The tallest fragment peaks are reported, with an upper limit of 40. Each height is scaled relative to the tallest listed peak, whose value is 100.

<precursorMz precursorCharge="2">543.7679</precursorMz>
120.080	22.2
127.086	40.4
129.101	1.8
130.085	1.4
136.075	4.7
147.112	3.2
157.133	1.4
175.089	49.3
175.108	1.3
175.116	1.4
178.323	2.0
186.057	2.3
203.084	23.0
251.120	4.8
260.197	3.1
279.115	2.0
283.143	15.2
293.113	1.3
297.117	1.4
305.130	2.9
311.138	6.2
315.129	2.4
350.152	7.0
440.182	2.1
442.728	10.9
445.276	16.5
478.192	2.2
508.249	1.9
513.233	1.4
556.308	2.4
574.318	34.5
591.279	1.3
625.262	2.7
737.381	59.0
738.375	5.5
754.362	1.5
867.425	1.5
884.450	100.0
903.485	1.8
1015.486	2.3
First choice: AMFYEGQLK
ID confidence: 50%
Runners-up: AMFYEGQIK (50%)
Neutral mass: 1085.521 Da
Peak annotations for the leading candidate: 884.450 -> y7 | 737.381 -> y6 | 175.089 -> a2 | 574.318 -> y5 | 203.084 -> b2 | 120.080 -> immonium F | 445.276 -> y4 | 283.143 -> int FY-28 | 442.728 -> y7(2+) | 350.152 -> b3 | 311.138 -> int FY | 251.120 -> int MF-28 | 136.075 -> immonium Y | 147.112 -> y1 | 260.197 -> y2 | 556.308 -> y5-18 | 315.129 -> int EGQ | 1015.486 -> y8 | 478.192 -> int YEGQ | 440.182 -> int FYE | 279.115 -> int MF | 508.249 -> y8(2+) | 129.101 -> y1-18 | 867.425 -> y7-17 | 130.085 -> y1-17 | 297.117 -> int EGQ-18 | 293.113 -> int YE

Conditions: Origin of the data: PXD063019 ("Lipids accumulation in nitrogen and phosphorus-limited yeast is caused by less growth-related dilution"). Organisms in this study: Yarrowia lipolytica and Rhodotorula toruloides. The sample: strain: IFO0880; material: cells; method: label-free data-dependent acquisition, Orbitrap Fusion Lumos. Proteolytic enzyme: trypsin. For these spectra the fragmentation method was HCD.